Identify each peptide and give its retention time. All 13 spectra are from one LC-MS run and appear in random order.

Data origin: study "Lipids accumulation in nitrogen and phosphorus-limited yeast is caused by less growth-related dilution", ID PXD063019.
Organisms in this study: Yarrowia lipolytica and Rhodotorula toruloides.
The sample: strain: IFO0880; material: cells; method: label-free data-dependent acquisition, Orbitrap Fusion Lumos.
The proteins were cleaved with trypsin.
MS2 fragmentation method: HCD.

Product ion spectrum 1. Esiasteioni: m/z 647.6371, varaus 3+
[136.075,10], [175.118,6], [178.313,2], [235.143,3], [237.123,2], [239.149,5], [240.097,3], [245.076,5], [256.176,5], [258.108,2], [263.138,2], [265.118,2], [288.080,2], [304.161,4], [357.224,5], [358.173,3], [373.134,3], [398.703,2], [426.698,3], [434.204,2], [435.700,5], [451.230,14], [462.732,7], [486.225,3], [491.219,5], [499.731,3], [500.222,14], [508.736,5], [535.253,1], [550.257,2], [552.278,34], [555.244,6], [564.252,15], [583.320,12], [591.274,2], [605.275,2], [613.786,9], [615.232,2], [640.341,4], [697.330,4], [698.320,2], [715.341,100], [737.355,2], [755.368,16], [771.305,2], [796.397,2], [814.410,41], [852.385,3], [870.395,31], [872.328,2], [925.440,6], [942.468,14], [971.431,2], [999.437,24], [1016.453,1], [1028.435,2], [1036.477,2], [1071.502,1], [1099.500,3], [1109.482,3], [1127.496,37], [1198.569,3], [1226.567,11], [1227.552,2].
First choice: VRTPEGDDEQVYTFER, probability 99%
Fragment matches: 715.341 -> y5 | 814.410 -> y6 | 1127.496 -> b10 | 552.278 -> y4 | 870.395 -> b8 | 999.437 -> b9 | 755.368 -> b7 | 564.252 -> b10++ | 451.230 -> y3 | 500.222 -> b9++ | 942.468 -> y7 | 583.320 -> b5 | 1226.567 -> b11 | 136.075 -> imm Y | 613.786 -> b11++ | 462.732 -> y7-H2O++ | 925.440 -> y7-NH3 | 175.118 -> y1 | 555.244 -> b10-H2O++ | 435.700 -> b8++ | 239.149 -> b2-NH3 | 245.076 -> int(DE) | 491.219 -> b9-H2O++ | 256.176 -> b2 | 357.224 -> b3 | 697.330 -> y5-H2O | 640.341 -> b6 | 304.161 -> y2 | 1109.482 -> b10-H2O | 358.173 -> y5++ | 1099.500 -> a10 | 240.097 -> int(EQ-H2O) | 852.385 -> b8-H2O | 373.134 -> int(DEQ) | 235.143 -> int(VY-CO) | 1198.569 -> a11 | 426.698 -> b8-H2O++ | 605.275 -> b11-NH3++ | 258.108 -> int(EQ) | 265.118 -> int(YT) | 398.703 -> y6-H2O++ | 796.397 -> y6-H2O | 698.320 -> y5-NH3 | 434.204 -> y3-NH3 | 237.123 -> int(YT-CO) | 737.355 -> b7-H2O | 288.080 -> int(GDD) | 263.138 -> int(VY) | 1071.502 -> y8 | 535.253 -> y4-NH3
RT (min): 42.8

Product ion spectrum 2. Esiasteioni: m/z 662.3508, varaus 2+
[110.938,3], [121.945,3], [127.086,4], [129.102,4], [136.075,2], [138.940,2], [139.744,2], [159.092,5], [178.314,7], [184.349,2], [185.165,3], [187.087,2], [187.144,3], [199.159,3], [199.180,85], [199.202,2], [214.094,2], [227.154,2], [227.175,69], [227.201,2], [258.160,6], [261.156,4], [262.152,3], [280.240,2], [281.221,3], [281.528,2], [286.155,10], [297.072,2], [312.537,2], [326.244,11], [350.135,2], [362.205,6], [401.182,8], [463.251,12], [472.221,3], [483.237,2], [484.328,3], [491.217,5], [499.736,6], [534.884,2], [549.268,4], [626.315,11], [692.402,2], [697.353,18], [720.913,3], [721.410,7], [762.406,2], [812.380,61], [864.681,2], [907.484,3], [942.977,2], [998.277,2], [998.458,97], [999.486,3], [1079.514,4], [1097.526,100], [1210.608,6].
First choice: LIVWDAYTTNK, probability 99%
Fragment matches: 1097.526 -> y9 | 998.458 -> y8 | 199.180 -> a2 | 227.175 -> b2 | 812.380 -> y7 | 697.353 -> y6 | 463.251 -> y4 | 626.315 -> y5 | 326.244 -> b3 | 286.155 -> int(VW) | 401.182 -> int(VWD) | 258.160 -> int(VW-CO) | 362.205 -> y3 | 499.736 -> y8++ | 1210.608 -> y10 | 159.092 -> imm W | 491.217 -> y8-NH3++ | 1079.514 -> y9-H2O | 129.102 -> y1-H2O | 549.268 -> y9++ | 261.156 -> y2 | 472.221 -> int(VWDA) | 136.075 -> imm Y | 350.135 -> int(DAY)
RT (min): 61.9

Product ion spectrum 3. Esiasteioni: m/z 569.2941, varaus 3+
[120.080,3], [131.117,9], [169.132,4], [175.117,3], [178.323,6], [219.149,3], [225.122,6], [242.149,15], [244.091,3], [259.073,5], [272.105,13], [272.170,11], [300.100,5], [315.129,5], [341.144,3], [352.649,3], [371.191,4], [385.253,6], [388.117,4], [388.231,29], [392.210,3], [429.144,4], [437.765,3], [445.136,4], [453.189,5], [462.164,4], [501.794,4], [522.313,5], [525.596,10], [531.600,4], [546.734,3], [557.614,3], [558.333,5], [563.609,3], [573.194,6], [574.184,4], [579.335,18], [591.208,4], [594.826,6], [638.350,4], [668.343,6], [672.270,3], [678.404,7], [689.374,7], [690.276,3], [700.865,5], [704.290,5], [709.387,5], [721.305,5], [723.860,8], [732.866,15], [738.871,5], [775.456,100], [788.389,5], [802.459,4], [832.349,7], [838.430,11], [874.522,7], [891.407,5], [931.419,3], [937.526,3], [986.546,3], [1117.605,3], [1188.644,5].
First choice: IQEM[+15.9949]ADQVPVGHIPR, probability 99%
Fragment matches: 775.456 -> y7 | 388.231 -> y7++ | 579.335 -> y5 | 732.866 -> y13++ | 242.149 -> b2 | 272.170 -> y2 | 723.860 -> y13-H2O++ | 678.404 -> y6 | 832.349 -> b7 | 874.522 -> y8 | 668.343 -> y12++ | 385.253 -> y3 | 225.122 -> b2-NH3 | 594.826 -> y11++ | 315.129 -> int(ADQ) | 700.865 -> y13-CH4SO++ | 704.290 -> b6 | 1188.644 -> y11 | 522.313 -> y4 | 371.191 -> b3 | 462.164 -> int(M[+15.9949]ADQ) | 501.794 -> y9++ | 531.600 -> y14+++ | 1117.605 -> y10 | 244.091 -> int(DQ) | 931.419 -> b8 | 175.117 -> y1 | 437.765 -> y8++
Likely co-fragmented peptide: TESHEHPSIMGIVNR, 3+, precursor 569.61. Ions: 558.333 -> y5 | 689.374 -> y6 | 802.459 -> y7 | 986.546 -> y9
RT (min): 42.0

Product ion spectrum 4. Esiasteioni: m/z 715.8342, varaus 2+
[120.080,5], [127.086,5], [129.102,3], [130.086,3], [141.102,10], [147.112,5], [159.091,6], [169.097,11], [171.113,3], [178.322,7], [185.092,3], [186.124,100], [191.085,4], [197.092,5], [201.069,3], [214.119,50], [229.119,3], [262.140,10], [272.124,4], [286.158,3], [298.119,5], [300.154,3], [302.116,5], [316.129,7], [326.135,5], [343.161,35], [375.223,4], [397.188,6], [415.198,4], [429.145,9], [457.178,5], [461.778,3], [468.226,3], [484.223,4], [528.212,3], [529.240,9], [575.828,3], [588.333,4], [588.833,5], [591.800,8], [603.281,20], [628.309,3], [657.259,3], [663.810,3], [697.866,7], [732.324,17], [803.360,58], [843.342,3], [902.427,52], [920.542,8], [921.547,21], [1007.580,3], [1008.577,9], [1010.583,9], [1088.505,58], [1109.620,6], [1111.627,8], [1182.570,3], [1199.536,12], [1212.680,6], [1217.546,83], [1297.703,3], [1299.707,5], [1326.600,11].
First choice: NVEWVAEC[+125.0477]IDK, probability 99%
Fragment matches: 186.124 -> a2 | 1217.546 -> y9 | 1088.505 -> y8 | 803.360 -> y6 | 902.427 -> y7 | 214.119 -> b2 | 343.161 -> b3 | 603.281 -> y4 | 732.324 -> y5 | 1199.536 -> y9-H2O | 262.140 -> y2 | 529.240 -> b4 | 429.145 -> int(AEC[+125.0477]) | 316.129 -> int(EW) | 397.188 -> int(VEW-H2O) | 159.091 -> imm W | 326.135 -> b3-NH3 | 147.112 -> y1 | 298.119 -> int(EW-H2O) | 197.092 -> b2-NH3 | 457.178 -> int(C[+125.0477]ID) | 415.198 -> int(VEW) | 375.223 -> y3 | 300.154 -> int(VAE) | 130.086 -> y1-NH3 | 129.102 -> y1-H2O | 229.119 -> int(VE) | 628.309 -> b5 | 528.212 -> int(VAEC[+125.0477]) | 171.113 -> int(VA)
RT (min): 69.5

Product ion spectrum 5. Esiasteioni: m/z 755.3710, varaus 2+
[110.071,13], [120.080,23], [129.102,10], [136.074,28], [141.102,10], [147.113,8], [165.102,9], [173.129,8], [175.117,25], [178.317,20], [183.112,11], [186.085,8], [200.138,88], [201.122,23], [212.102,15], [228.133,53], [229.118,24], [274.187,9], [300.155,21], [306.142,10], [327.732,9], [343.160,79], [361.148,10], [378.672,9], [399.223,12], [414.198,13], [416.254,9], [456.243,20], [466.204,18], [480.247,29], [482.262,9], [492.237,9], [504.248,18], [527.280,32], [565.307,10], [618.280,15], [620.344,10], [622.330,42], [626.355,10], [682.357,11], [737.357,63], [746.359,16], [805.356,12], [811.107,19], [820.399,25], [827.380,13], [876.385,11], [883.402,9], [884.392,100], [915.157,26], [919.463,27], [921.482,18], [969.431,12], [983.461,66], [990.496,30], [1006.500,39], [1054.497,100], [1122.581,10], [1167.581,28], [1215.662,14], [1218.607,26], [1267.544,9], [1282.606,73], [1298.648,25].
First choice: NIDLAVM[+15.9949]DGFGSVR, probability 99%
Fragment matches: 1054.497 -> y10 | 884.392 -> y8 | 200.138 -> a2 | 343.160 -> b3 | 1282.606 -> y12 | 983.461 -> y9 | 737.357 -> y7 | 228.133 -> b2 | 622.330 -> y6 | 527.280 -> b5 | 990.496 -> y10-CH4SO | 1167.581 -> y11 | 919.463 -> y9-CH4SO | 1218.607 -> y12-CH4SO | 820.399 -> y8-CH4SO | 175.117 -> y1 | 229.118 -> int(ID) | 120.080 -> imm F | 201.122 -> int(ID-CO) | 300.155 -> int(DLA) | 456.243 -> b4 | 746.359 -> prec-H2O++ | 399.223 -> int(DLAV) | 565.307 -> y5 | 626.355 -> b6 | 274.187 -> y2 | 492.237 -> y9++
RT (min): 64.9

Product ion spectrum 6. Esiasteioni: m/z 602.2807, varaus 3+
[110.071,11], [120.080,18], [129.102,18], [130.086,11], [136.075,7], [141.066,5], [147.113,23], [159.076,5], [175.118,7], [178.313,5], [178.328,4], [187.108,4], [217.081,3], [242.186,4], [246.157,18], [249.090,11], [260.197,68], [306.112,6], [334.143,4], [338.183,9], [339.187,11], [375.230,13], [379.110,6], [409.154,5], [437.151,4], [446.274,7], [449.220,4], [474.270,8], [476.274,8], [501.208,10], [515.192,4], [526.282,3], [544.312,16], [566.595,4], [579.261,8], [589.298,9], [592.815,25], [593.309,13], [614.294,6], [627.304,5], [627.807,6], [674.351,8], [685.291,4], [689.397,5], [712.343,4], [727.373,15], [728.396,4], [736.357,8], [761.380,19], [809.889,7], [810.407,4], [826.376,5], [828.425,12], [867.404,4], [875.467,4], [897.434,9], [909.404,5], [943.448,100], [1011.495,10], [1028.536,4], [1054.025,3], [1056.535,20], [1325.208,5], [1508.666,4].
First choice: ADFAAHVNAM[+15.9949]SAEIDAR, probability 99%
Fragment matches: 761.380 -> y7 | 246.157 -> y2 | 120.080 -> imm F | 110.071 -> imm H | 897.434 -> b9 | 674.351 -> y6 | 474.270 -> y4 | 736.357 -> y14++ | 175.118 -> y1 | 809.889 -> y15++ | 306.112 -> int(AM[+15.9949]S) | 826.376 -> b8 | 159.076 -> a2 | 449.220 -> b9++ | 712.343 -> b7 | 867.404 -> y16++ | 334.143 -> b3
RT (min): 43.0

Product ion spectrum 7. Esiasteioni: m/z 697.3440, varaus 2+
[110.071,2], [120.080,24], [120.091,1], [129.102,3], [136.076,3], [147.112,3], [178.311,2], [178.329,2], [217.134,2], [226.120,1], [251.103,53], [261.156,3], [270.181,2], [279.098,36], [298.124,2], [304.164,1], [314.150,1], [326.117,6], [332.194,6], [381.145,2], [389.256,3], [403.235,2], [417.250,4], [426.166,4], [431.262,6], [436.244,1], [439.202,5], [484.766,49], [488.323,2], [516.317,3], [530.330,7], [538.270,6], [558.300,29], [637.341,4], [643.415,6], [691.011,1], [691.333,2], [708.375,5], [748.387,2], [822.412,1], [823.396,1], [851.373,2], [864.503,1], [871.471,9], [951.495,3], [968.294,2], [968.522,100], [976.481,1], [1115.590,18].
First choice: DYFPC[+125.0477]IVVANK, probability 99%
Fragment matches: 968.522 -> y8 | 251.103 -> a2 | 484.766 -> y8++ | 279.098 -> b2 | 558.300 -> y9++ | 120.080 -> imm F | 1115.590 -> y9 | 871.471 -> y7 | 530.330 -> y5 | 431.262 -> y4 | 332.194 -> y3 | 326.117 -> int(PC[+125.0477]) | 643.415 -> y6 | 538.270 -> int(PC[+125.0477]IV) | 439.202 -> int(PC[+125.0477]I) | 708.375 -> int(PC[+125.0477]IVVA) | 637.341 -> int(PC[+125.0477]IVV) | 426.166 -> b3 | 136.076 -> imm Y | 261.156 -> y2 | 147.112 -> y1 | 129.102 -> y1-H2O | 951.495 -> y8-NH3 | 298.124 -> int(PC[+125.0477]-CO) | 270.181 -> int(VVA) | 436.244 -> y7++
RT (min): 81.8

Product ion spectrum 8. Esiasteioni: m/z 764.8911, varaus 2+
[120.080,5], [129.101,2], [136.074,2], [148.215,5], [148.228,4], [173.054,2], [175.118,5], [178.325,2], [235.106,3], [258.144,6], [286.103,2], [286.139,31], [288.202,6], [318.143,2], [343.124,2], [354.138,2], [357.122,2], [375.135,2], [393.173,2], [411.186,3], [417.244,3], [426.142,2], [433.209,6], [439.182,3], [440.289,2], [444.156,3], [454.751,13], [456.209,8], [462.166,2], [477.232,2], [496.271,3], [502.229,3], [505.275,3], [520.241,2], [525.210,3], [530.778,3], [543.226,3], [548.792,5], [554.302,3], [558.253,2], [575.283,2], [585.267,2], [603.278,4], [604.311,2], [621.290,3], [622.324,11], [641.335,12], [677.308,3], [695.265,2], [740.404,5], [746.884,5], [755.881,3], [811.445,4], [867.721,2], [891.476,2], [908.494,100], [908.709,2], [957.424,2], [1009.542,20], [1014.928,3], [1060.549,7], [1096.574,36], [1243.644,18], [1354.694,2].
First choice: DGIFSTPAVSHEIR, probability 99%
Fragment matches: 908.494 -> y8 | 1096.574 -> y10 | 286.139 -> b3 | 1009.542 -> y9 | 1243.644 -> y11 | 454.751 -> y8++ | 641.335 -> y5 | 622.324 -> y11++ | 288.202 -> y2 | 433.209 -> b4 | 258.144 -> a3 | 740.404 -> y6 | 175.118 -> y1 | 120.080 -> imm F | 548.792 -> y10++ | 811.445 -> y7 | 603.278 -> b6-H2O | 505.275 -> y9++ | 496.271 -> y9-H2O++ | 621.290 -> b6 | 554.302 -> y4 | 417.244 -> y3 | 235.106 -> int(FS) | 502.229 -> b5-H2O | 755.881 -> prec-H2O++ | 891.476 -> y8-NH3 | 520.241 -> b5 | 354.138 -> int(SHE) | 173.054 -> b2
RT (min): 55.8

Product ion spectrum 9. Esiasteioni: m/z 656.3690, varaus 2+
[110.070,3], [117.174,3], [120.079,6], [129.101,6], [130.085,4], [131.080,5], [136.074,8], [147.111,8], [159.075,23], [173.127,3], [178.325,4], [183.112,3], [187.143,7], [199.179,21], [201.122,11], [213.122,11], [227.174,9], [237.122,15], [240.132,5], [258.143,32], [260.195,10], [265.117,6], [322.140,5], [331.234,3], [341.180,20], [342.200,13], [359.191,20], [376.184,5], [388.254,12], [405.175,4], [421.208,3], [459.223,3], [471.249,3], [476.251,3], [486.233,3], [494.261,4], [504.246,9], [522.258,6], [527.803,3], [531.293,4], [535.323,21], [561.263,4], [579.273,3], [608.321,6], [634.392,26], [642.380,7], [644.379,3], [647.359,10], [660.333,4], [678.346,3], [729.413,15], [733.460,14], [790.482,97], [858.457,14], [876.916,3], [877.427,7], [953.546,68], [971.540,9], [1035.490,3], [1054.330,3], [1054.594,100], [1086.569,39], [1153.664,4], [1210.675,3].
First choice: TGVTYGVVFGALK, probability 99%
Fragment matches: 1054.594 -> y10 | 790.482 -> y8 | 953.546 -> y9 | 258.143 -> b3 | 634.392 -> y6 | 159.075 -> b2 | 535.323 -> y5 | 359.191 -> b4 | 341.180 -> b4-H2O | 237.122 -> int(TY-CO) | 733.460 -> y7 | 388.254 -> y4 | 201.122 -> int(VT) | 647.359 -> prec-H2O++ | 260.195 -> y2 | 504.246 -> b5-H2O | 136.074 -> imm Y | 147.111 -> y1 | 129.101 -> y1-H2O | 120.079 -> imm F | 522.258 -> b5 | 265.117 -> int(TY) | 131.080 -> a2 | 240.132 -> b3-H2O | 322.140 -> int(TYG) | 494.261 -> a5 | 1153.664 -> y11 | 660.333 -> b7-H2O | 130.085 -> y1-NH3 | 561.263 -> b6-H2O | 173.127 -> int(VT-CO) | 421.208 -> int(GVTY) | 331.234 -> y3 | 183.112 -> int(VT-H2O) | 1210.675 -> y12 | 527.803 -> y10++ | 579.273 -> b6 | 678.346 -> b7
Likely co-fragmented peptide: LIDLESPAEVVK, 2+, precursor 656.87. Ions: 227.174 -> b2 | 342.200 -> b3 | 642.380 -> y6 | 729.413 -> y7 | 858.457 -> y8 | 971.540 -> y9 | 1086.569 -> y10
RT (min): 72.4

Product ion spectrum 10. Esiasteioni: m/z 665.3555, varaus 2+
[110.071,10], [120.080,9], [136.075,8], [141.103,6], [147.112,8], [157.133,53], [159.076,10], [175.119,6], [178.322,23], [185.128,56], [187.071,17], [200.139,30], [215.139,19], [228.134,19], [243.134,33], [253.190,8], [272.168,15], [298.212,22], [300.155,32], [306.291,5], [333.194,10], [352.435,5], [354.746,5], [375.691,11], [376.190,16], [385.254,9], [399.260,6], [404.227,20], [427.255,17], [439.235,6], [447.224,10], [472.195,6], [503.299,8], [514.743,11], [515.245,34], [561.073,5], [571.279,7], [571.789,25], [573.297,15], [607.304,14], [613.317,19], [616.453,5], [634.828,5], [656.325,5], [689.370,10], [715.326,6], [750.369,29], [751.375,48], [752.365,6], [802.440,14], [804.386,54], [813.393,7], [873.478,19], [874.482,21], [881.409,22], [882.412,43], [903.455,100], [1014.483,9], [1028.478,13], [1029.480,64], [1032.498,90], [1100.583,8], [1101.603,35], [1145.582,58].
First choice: ALLEVDDAVAWK, probability 99%
Fragment matches: 903.455 -> y8 | 1032.498 -> y9 | 1145.582 -> y10 | 185.128 -> b2 | 804.386 -> y7 | 157.133 -> a2 | 243.134 -> int(LE) | 298.212 -> b3 | 404.227 -> y3 | 215.139 -> int(LE-CO) | 187.071 -> int(DA) | 427.255 -> b4 | 573.297 -> y10++ | 159.076 -> int(DA-CO) | 333.194 -> y2 | 689.370 -> y6 | 1014.483 -> y9-H2O | 147.112 -> y1 | 503.299 -> y4 | 399.260 -> a4
RT (min): 71.5

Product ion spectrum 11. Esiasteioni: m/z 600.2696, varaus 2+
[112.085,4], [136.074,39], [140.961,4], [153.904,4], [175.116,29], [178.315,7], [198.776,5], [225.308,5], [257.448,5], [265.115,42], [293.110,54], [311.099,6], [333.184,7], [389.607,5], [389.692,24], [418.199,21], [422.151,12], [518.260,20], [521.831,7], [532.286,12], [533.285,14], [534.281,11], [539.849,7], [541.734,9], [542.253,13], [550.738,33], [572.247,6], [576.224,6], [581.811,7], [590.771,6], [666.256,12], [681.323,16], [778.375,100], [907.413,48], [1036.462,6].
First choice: YEEPYGQASR, probability 99%
Fragment matches: 778.375 -> y7 | 293.110 -> b2 | 907.413 -> y8 | 265.115 -> a2 | 136.074 -> imm Y | 175.116 -> y1 | 389.692 -> y7++ | 518.260 -> y5 | 681.323 -> y6 | 422.151 -> b3 | 333.184 -> y3 | 1036.462 -> y9 | 112.085 -> imm R-NH3
RT (min): 24.0

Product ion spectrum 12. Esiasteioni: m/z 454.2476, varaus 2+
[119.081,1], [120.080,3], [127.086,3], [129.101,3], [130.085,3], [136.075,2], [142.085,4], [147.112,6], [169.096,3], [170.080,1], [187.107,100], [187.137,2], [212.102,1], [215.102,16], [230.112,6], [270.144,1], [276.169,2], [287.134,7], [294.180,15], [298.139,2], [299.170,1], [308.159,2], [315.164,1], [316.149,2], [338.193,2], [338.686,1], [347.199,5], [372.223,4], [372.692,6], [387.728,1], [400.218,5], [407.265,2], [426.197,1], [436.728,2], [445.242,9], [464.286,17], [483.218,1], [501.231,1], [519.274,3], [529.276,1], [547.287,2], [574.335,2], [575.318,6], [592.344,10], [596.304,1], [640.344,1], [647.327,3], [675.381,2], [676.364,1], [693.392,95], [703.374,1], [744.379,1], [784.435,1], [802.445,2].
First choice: DVTQGIFK, probability 99%
Fragment matches: 187.107 -> a2 | 693.392 -> y6 | 464.286 -> y4 | 215.102 -> b2 | 294.180 -> y2 | 592.344 -> y5 | 445.242 -> prec-H2O++ | 287.134 -> int(TQG) | 575.318 -> y5-NH3 | 147.112 -> y1 | 230.112 -> int(TQ) | 347.199 -> y6++ | 400.218 -> int(TQGI) | 120.080 -> imm F | 129.101 -> y1-H2O | 130.085 -> y1-NH3 | 276.169 -> y2-H2O | 675.381 -> y6-H2O | 316.149 -> b3 | 407.265 -> y3 | 338.193 -> y6-H2O++ | 298.139 -> b3-H2O | 501.231 -> b5 | 596.304 -> b6-H2O | 676.364 -> y6-NH3 | 299.170 -> int(QGI) | 387.728 -> y7-H2O++ | 338.686 -> y6-NH3++ | 483.218 -> b5-H2O | 212.102 -> int(TQ-H2O) | 426.197 -> b4-H2O
RT (min): 49.8

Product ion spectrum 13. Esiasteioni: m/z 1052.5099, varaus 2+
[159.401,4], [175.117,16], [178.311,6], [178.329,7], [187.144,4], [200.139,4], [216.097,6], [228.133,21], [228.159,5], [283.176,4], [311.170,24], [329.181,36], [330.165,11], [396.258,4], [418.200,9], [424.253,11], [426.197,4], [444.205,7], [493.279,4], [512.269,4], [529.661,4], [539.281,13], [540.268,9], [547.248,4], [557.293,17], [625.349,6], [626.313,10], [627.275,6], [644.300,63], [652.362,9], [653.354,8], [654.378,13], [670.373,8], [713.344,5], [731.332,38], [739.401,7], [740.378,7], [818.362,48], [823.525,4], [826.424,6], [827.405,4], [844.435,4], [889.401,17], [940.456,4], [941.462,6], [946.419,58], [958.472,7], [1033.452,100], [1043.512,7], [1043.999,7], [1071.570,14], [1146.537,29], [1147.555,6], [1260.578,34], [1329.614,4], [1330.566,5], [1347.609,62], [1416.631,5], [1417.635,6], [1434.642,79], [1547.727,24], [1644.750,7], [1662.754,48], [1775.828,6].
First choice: LNTIDLSSNLSGASSPEQDR, probability 99%
Fragment matches: 1033.452 -> y10 | 1434.642 -> y14 | 644.300 -> y5 | 1347.609 -> y13 | 946.419 -> y9 | 1662.754 -> y16 | 818.362 -> y7 | 731.332 -> y6 | 329.181 -> b3 | 1260.578 -> y12 | 1146.537 -> y11 | 311.170 -> b3-H2O | 1547.727 -> y15 | 228.133 -> b2 | 889.401 -> y8 | 557.293 -> b5 | 175.117 -> y1 | 1071.570 -> b10 | 539.281 -> b5-H2O | 424.253 -> b4-H2O | 330.165 -> int(TID) | 540.268 -> b5-NH3 | 652.362 -> b6-H2O | 418.200 -> y3 | 670.373 -> b6 | 653.354 -> b6-NH3 | 958.472 -> b9 | 740.378 -> b7-NH3 | 1043.512 -> prec-H2O++ | 444.205 -> int(NTID) | 1043.999 -> prec-NH3++ | 1644.750 -> y16-H2O | 739.401 -> b7-H2O | 627.275 -> y5-NH3 | 826.424 -> b8-H2O | 216.097 -> int(NT) | 1775.828 -> y17 | 941.462 -> b9-NH3 | 1417.635 -> y14-NH3 | 1416.631 -> y14-H2O | 1330.566 -> y13-NH3 | 547.248 -> y4 | 844.435 -> b8 | 827.405 -> b8-NH3 | 200.139 -> a2 | 1329.614 -> y13-H2O
RT (min): 58.2